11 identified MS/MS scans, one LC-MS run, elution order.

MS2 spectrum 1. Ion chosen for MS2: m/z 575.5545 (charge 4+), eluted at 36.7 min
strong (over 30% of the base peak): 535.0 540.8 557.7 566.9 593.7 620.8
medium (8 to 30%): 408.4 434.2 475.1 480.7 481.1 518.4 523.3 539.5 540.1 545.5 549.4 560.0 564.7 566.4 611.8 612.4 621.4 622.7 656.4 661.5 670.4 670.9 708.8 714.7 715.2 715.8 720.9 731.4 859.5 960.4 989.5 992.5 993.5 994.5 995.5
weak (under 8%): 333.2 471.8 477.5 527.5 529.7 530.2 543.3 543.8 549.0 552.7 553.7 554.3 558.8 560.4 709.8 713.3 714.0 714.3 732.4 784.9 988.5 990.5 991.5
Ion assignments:
333.2 → y3
434.2 → y4
477.5 → b3++
481.1 → y8++
530.2 → y9++
535.0 → b4++
554.3 → y5-NH3
620.8 → b6++
661.5 → b7-H2O++
670.4 → b7++
713.3 → y6-H2O
714.3 → y6-NH3
720.9 → b8++
731.4 → y6
732.4 → y6 isotope
784.9 → b9++
859.5 → y7
960.4 → y8
Call: (tmtpro)-K(tmtpro)SEN(deam)ATVTQC(cam)HTGTR, probability 95%
Modified residues: a TMTpro tag on the N-terminus, a TMTpro tag on K1, deamidation on N4 and carbamidomethylation on C10; Monoisotopic mass: 2298.1883 Da; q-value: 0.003

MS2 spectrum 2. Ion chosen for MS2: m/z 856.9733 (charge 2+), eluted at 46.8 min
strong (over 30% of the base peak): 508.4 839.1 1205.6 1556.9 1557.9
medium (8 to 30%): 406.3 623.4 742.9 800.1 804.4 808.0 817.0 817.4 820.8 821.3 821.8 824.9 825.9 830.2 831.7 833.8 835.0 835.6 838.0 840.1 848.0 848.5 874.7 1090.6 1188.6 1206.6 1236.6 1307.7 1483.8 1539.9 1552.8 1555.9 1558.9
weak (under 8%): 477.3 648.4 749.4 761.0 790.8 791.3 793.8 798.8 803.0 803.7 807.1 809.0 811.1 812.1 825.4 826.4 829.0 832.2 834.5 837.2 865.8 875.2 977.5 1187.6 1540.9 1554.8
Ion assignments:
406.3 → b1
477.3 → b2
508.4 → y2
623.4 → y3
648.4 → b4
749.4 → b5
848.0 → parent-H2O++
977.5 → b7
1090.6 → b8
1187.6 → b9-H2O
1188.6 → b9-NH3
1205.6 → b9
1206.6 → b9 isotope
1236.6 → y9
1307.7 → y10
Call: (tmtpro)-TAGNTNNLN(deam)GK(tmtpro), probability 99%
Modified residues: a TMTpro tag on the N-terminus, deamidation on N9 and a TMTpro tag on K11; Monoisotopic mass: 1711.9350 Da; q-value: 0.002

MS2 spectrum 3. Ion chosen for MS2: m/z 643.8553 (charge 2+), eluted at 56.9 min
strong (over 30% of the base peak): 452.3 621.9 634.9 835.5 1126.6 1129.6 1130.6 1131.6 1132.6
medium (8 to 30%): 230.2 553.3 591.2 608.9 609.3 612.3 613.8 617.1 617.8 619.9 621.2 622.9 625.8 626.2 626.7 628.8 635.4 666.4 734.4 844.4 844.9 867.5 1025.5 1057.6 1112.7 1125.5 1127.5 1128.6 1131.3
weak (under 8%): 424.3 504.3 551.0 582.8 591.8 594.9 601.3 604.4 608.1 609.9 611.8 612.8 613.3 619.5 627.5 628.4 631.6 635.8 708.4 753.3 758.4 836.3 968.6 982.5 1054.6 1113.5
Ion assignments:
424.3 → a1
452.3 → b1
553.3 → b2
604.4 → y6-NH3
621.2 → y6
634.9 → parent-H2O++
666.4 → b3
734.4 → y7
753.3 → b4
835.5 → y8
867.5 → b5
968.6 → b6
1025.5 → b7
1112.7 → b8
1113.5 → b8 isotope
Call: (tmtpro)-FTISNTGSR, probability 99%
Modified residues: a TMTpro tag on the N-terminus; Monoisotopic mass: 1285.6951 Da; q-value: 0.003; Specificity: one end was not made by the enzyme

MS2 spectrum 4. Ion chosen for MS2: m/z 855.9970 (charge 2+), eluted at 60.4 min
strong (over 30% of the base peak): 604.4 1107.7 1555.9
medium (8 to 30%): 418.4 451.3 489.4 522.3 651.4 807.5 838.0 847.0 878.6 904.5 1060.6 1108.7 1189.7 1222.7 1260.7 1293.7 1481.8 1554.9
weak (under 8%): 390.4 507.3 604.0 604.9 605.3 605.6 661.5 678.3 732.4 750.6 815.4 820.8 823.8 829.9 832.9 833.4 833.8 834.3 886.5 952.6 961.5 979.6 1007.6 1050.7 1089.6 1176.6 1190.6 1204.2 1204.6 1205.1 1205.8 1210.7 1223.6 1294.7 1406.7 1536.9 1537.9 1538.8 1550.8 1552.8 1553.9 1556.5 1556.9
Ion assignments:
390.4 → a1
418.4 → b1
451.3 → y1
489.4 → b2
522.3 → y2
604.4 → b3
651.4 → y3
661.5 → b4
732.4 → b5
750.6 → y4
807.5 → y5
833.4 → b6
847.0 → parent-H2O++
878.6 → y6
886.5 → b7-H2O
904.5 → b7
961.5 → b8
979.6 → y7
1050.7 → y8
1060.6 → b9
1089.6 → y9-H2O
1107.7 → y9
1108.7 → y9 isotope
1189.7 → b10
1190.6 → b10 isotope
1204.6 → y10-H2O
1222.7 → y10
1223.6 → y10 isotope
1260.7 → b11
1293.7 → y11
1294.7 → y11 isotope
Call: (tmtpro)-LAN(deam)GATAGVEAK(tmtpro), probability 99%
Modified residues: a TMTpro tag on the N-terminus, deamidation on N3 and a TMTpro tag on K12; Monoisotopic mass: 1709.9809 Da; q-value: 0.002

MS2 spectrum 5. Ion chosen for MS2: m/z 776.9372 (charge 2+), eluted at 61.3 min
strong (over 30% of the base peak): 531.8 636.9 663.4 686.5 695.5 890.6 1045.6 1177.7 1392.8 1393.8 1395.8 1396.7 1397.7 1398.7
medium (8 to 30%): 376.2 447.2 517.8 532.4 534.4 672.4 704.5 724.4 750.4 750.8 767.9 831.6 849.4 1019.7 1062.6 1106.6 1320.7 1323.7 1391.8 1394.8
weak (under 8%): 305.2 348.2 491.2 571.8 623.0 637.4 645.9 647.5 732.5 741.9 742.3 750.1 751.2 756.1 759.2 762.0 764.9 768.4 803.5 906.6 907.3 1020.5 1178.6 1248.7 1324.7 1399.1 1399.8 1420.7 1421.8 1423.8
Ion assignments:
348.2 → a1
376.2 → b1
447.2 → b2
491.2 → y4
531.8 → b8++
534.4 → b3
636.9 → b10++
647.5 → y5
663.4 → b4
686.5 → b11++
704.5 → y6
732.5 → b5-H2O
750.4 → b5
767.9 → parent-H2O++
803.5 → y7
831.6 → b6-H2O
849.4 → b6
890.6 → y8
906.6 → b7
1019.7 → y9
1020.5 → y9 isotope
1045.6 → b8-NH3
1062.6 → b8
1106.6 → y10
1177.7 → y11
1178.6 → y11 isotope
Call: (tmtpro)-AASESVGRPIVY, probability 99%
Modified residues: a TMTpro tag on the N-terminus; Monoisotopic mass: 1551.8581 Da; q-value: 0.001; Specificity: one end was not made by the enzyme

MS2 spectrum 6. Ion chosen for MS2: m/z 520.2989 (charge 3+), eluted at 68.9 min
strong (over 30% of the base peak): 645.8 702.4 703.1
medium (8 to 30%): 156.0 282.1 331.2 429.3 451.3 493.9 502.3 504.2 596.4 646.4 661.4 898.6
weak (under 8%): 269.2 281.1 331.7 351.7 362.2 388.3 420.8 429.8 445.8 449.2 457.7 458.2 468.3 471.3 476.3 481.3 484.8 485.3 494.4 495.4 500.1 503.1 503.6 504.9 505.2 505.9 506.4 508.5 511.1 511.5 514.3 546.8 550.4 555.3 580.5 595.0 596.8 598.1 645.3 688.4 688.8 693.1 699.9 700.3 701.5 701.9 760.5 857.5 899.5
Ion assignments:
156.0 → y1
269.2 → y2
331.2 → y6++
362.2 → b1
429.3 → y8++
506.4 → y5-H2O
596.4 → b9++
645.8 → b10++
661.4 → y6
702.4 → b4 or b11++
760.5 → y7
857.5 → y8
898.6 → b6
899.5 → b6 isotope
Call: (tmtpro)-GPWGPVHGVVIH, probability 99%
Modified residues: a TMTpro tag on the N-terminus; Monoisotopic mass: 1557.8741 Da; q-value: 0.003; Specificity: one end was not made by the enzyme

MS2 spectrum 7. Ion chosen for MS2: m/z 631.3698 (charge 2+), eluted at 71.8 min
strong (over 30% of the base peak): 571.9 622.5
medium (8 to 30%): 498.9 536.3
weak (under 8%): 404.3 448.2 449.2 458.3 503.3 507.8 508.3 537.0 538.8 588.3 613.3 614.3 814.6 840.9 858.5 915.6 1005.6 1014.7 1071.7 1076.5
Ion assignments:
404.3 → b1
448.2 → y5
613.3 → b3-NH3
622.5 → parent-H2O++
814.6 → b5
915.6 → b6
1014.7 → b7
1071.7 → b8
Call: (tmtpro)-VPEAITVGAT, probability 95%
Modified residues: a TMTpro tag on the N-terminus; Monoisotopic mass: 1260.7250 Da; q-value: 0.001; Specificity: one end was not made by the enzyme

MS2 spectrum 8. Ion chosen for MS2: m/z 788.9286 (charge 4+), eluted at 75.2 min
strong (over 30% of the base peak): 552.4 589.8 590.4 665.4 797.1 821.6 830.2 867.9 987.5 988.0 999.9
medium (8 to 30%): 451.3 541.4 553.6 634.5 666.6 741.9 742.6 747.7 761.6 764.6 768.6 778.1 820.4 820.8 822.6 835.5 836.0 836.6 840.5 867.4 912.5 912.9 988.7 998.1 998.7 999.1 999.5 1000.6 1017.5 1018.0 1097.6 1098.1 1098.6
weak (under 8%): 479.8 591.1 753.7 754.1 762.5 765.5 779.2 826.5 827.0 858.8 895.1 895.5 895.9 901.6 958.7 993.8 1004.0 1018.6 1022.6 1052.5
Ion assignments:
451.3 → y1
479.8 → y6++
552.4 → y2
553.6 → y2 isotope
589.8 → b7++
634.5 → b3
665.4 → y3
666.6 → y3 isotope
741.9 → y11++
747.7 → b4 or y4-NH3
764.6 → y4
765.5 → y4 isotope
778.1 → b18+++
797.1 → b19+++
821.6 → y5
822.6 → y5 isotope
826.5 → b12-H2O++
830.2 → b20+++
835.5 → b12++
867.9 → b21+++
912.5 → b14++
958.7 → y6
988.0 → y16++
1018.0 → b16++
1097.6 → b17++
Call: (tmtpro)-TVEIC(cam)RDGYASLPGPLC(cam)HGVITK(tmtpro) at M+1, probability 99%
Modified residues: a TMTpro tag on the N-terminus, carbamidomethylation on C5, carbamidomethylation on C17 and a TMTpro tag on K23; Monoisotopic mass: 3150.6815 Da; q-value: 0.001

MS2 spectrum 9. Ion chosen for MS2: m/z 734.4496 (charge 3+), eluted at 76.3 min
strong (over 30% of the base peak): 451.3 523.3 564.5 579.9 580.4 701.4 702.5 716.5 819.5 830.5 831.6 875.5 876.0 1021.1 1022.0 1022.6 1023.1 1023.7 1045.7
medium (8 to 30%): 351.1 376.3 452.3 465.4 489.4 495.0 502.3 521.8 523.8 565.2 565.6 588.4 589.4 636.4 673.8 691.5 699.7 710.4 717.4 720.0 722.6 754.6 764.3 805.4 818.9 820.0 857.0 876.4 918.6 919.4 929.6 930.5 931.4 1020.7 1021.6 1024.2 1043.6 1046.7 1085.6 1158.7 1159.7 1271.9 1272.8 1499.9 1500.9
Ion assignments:
376.3 → b1
451.3 → y1
452.3 → y1 isotope
465.4 → y5++
489.4 → b2
495.0 → b7++
521.8 → y6++
523.3 → b8++
564.5 → y2
579.9 → b9++
588.4 → b3
636.4 → b10++
699.7 → y10++
701.4 → y3
716.5 → b4
717.4 → b4 isotope
818.9 → b13++
830.5 → y4
831.6 → y4 isotope
857.0 → y13++
876.0 → b14++
929.6 → y5
930.5 → y5 isotope
1045.7 → b8
1046.7 → b8 isotope
1158.7 → b9
1271.9 → b10
1272.8 → b10 isotope
1499.9 → b12
1500.9 → b12 isotope
Call: (tmtpro)-AIVQSQGGILVEHLK(tmtpro) at M+1, probability 99%
Modified residues: a TMTpro tag on the N-terminus and a TMTpro tag on K15; Monoisotopic mass: 2199.3236 Da; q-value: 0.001

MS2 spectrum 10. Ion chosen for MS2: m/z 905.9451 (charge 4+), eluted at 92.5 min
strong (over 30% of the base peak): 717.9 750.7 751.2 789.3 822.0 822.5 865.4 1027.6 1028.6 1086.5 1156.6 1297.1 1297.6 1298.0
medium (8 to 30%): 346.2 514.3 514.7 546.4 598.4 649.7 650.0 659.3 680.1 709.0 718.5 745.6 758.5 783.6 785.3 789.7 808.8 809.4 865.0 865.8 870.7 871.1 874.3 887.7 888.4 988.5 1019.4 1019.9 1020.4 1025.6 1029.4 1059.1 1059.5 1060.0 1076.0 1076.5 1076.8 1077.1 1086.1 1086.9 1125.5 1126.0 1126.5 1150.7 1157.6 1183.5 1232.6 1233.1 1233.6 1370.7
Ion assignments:
346.2 → y3
514.3 → y10++
546.4 → y5
659.3 → y6
758.5 → y7
865.4 → y16++
1019.4 → b15++ or y27-H2O+++
1027.6 → y10
1028.6 → y10 isotope
1076.0 → b16++
1125.5 → b17++
1156.6 → y11
1157.6 → y11 isotope
1183.5 → b18++
1232.6 → b19++
1297.6 → b20++
1370.7 → y13
Call: (tmtpro)-GQGEAWFAHEAQNC(cam)FIVDVEPGDVLTVNGR at M+1, probability 98%
Modified residues: a TMTpro tag on the N-terminus and carbamidomethylation on C14; Monoisotopic mass: 3618.7486 Da; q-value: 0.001

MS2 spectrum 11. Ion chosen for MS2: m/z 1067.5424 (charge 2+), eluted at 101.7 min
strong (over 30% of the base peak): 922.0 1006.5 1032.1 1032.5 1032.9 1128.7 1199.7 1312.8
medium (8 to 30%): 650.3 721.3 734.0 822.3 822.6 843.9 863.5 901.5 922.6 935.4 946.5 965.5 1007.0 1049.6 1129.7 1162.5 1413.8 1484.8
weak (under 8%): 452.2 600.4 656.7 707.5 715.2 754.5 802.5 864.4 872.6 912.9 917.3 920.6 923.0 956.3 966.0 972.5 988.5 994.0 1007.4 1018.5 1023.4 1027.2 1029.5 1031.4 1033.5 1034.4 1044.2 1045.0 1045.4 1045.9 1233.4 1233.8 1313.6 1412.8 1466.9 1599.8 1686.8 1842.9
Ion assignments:
452.2 → b1
650.3 → y6
721.3 → y7
754.5 → b4
822.3 → y8
901.5 → b5
935.4 → y9
972.5 → b6
988.5 → y10-H2O
1006.5 → y10
1029.5 → b7
1128.7 → b8
1129.7 → b8 isotope
1162.5 → y12
1199.7 → b9
1233.8 → y13
1312.8 → b10
1313.6 → b10 isotope
1413.8 → b11
1466.9 → b12-H2O
1484.8 → b12
1599.8 → b13
1686.8 → b14
1842.9 → b16
Call: (tmtpro)-FNTSFAGVALTADSGVSW, probability 99%
Modified residues: a TMTpro tag on the N-terminus; Monoisotopic mass: 2133.0703 Da; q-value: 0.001; Specificity: one end was not made by the enzyme

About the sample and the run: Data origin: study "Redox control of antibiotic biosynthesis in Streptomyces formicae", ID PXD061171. Sample: Streptomyces formicae. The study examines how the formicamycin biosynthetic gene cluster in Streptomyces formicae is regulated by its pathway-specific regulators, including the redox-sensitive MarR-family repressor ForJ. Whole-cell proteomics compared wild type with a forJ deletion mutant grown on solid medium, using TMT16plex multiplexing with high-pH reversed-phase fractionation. Recorded for this sample: material: whole-cell biomass; medium: SFM agar; time: 5 days growth. Peptides were produced with trypsin as the protease. Acquired on Orbitrap Eclipse with CID. The fragment scans are low resolution (about ±0.5 m/z).